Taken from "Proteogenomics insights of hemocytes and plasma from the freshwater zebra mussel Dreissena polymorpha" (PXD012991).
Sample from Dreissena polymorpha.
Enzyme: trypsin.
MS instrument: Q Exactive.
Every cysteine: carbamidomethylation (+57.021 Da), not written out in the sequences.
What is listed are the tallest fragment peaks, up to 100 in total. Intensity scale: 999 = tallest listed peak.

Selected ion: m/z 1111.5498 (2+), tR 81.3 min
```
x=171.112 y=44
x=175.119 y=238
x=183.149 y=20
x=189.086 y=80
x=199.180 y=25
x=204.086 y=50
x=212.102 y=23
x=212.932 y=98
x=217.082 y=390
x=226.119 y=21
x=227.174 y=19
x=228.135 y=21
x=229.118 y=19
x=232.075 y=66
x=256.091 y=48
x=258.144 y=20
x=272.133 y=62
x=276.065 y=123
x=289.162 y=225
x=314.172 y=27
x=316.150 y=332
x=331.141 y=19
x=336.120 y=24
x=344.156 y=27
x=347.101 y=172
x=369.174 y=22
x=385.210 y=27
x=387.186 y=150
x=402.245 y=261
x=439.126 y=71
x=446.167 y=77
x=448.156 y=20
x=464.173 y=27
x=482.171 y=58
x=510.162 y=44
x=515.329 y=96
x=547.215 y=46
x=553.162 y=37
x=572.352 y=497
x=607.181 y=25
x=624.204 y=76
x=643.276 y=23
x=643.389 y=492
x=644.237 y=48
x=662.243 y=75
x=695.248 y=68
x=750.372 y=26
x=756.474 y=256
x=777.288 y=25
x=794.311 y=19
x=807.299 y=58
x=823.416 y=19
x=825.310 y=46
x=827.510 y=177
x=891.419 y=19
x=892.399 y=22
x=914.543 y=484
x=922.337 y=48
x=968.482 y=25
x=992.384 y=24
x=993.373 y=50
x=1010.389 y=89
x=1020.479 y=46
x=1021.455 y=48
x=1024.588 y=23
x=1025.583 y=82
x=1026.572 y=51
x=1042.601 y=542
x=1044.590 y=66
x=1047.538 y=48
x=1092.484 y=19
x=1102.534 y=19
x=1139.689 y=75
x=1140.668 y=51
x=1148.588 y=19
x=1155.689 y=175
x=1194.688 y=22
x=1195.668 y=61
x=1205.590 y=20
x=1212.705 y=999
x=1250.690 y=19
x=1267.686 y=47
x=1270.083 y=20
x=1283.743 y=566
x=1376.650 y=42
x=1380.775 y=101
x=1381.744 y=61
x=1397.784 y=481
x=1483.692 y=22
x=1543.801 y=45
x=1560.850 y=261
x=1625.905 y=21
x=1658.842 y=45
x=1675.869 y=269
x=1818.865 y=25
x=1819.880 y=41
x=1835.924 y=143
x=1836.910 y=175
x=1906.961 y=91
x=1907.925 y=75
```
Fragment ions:
171.112,VA internal
175.119,y(1)
189.086,a(2)
199.180,LI-CO internal
217.082,b(2)
227.174,LI internal
228.135,IN internal
229.118,EV internal
232.075,AC internal
272.133,y(2)-NH3
276.065,CD internal
289.162,y(2)
316.150,b(3)
331.141,VAC internal
347.101,ACD internal
369.174,b(4)-H2O
387.186,b(4)
402.245,y(3)
439.126,CDY internal
446.167,VACD internal
510.162,ACDY internal
515.329,y(4)
547.215,b(5)
572.352,y(5)
643.389,y(6)
644.237,b(6)-H2O
662.243,b(6)
756.474,y(7)
807.299,b(7)-H2O
825.310,b(7)
827.510,y(8)
914.543,y(9)
992.384,b(9)-H2O
1010.389,b(9)
1024.588,y(10)-H2O
1025.583,y(10)-NH3
1042.601,y(10)
1102.534,precursor-H2O^2+
1155.689,y(11)
1194.688,y(12)-H2O
1212.705,y(12)
1283.743,y(13)
1397.784,y(14)
1560.850,y(15)
1658.842,y(16)-NH3
1675.869,y(16)
1818.865,y(17)-NH3
1819.880,y(17)-NH3 13C
1906.961,y(18)
Candidate peptides:
1) SEVACDYNAGLQSALAGLINR - 99%
Intensity explained: 79%; Cleavages seen: 19 of 20; Protein: Endoglucanase (DPMN_065642, A0A9D3YWV0); Observed mass: 2221.085 Da